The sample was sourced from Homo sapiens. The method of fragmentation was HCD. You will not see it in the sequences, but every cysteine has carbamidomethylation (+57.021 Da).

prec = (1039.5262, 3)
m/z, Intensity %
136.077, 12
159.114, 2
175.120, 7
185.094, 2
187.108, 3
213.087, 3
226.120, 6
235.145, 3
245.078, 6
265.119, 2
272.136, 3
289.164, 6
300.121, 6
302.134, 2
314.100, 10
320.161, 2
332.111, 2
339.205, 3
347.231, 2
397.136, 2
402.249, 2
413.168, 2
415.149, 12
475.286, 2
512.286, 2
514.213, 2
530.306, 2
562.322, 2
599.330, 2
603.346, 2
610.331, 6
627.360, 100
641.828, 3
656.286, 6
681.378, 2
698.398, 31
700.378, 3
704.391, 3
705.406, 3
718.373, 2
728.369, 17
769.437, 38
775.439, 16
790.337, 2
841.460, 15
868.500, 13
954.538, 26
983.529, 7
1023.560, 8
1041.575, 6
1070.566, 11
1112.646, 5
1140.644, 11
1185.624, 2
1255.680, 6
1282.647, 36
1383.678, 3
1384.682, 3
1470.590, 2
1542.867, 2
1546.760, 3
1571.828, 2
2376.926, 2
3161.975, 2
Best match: RVSQQELLSVDESVYTPDSDVAAPQINR (confidence 99%)
Modifications: none | Formula: C132H214N38O49 | Calculated monoisotopic mass: 3115.5422 Da | Error: +4.7 ppm | Intensity explained: 87% | Protein: DCC-interacting protein 13-beta (APPL2, Q8NEU8) | Position in protein: 248-275 | Organism: Homo sapiens | Order not shown by the fragments: R1-Q5, E12-V14, P17-D18
Ion assignments:
136.077 immonium Y
159.114 VS-CO internal
175.120 y1
185.094 PD-CO internal
187.108 VS internal
213.087 PD internal
226.120 PQ internal
245.078 DE internal
265.119 YT internal
272.136 y2-NH3
289.164 y2
300.121 PDS internal
302.134 SVD internal
314.100 DES-H2O internal
332.111 DES internal
339.205 PQI internal
402.249 y3
415.149 PDSD internal
512.286 b9-H2O++
530.306 y4
599.330 b5
610.331 y5-NH3
627.360 y5
641.828 y12++
681.378 y6-NH3
698.398 y6
700.378 a6
728.369 b6
769.437 y7
841.460 b7
868.500 y8
954.538 b8
983.529 y9
1023.560 b9-H2O
1041.575 b9
1070.566 y10
1112.646 a10
1140.644 b10
1255.680 b11
1282.647 y12
1383.678 y13
1384.682 y13 M+1
1546.760 y14